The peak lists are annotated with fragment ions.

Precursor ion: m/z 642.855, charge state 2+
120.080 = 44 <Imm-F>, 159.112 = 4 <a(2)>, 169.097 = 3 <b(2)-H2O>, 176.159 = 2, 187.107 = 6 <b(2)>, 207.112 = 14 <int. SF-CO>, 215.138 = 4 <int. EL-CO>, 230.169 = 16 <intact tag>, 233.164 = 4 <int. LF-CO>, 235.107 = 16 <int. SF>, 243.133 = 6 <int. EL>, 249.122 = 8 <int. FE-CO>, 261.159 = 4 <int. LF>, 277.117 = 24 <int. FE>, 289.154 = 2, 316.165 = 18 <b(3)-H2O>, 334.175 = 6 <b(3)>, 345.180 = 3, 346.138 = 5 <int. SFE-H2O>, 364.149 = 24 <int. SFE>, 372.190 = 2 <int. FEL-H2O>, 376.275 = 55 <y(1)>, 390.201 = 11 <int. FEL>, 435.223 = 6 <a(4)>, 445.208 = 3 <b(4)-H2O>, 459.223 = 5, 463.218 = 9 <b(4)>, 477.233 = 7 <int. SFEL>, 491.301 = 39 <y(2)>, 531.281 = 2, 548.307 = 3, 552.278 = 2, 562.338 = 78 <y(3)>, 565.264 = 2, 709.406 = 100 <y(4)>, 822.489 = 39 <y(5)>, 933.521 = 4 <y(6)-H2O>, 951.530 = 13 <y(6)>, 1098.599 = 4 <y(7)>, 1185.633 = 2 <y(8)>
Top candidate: VSFELFADK(tmt)
Conf.: 99%
Mods: a TMT 6/10/11-plex tag on K9
Chemical formula: C58[13C]4H94N11[15N]O17
Matched intensity: 96%
Bonds covered: 8 of 8
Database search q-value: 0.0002
Precursor neutral mass: 1283.695 Da

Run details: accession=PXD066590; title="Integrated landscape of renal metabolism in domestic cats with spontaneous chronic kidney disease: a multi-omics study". Species sampled: Felis catus. Sample conditions: material: kidney cortex. The protease here was trypsin. Acquired on Orbitrap Fusion Lumos.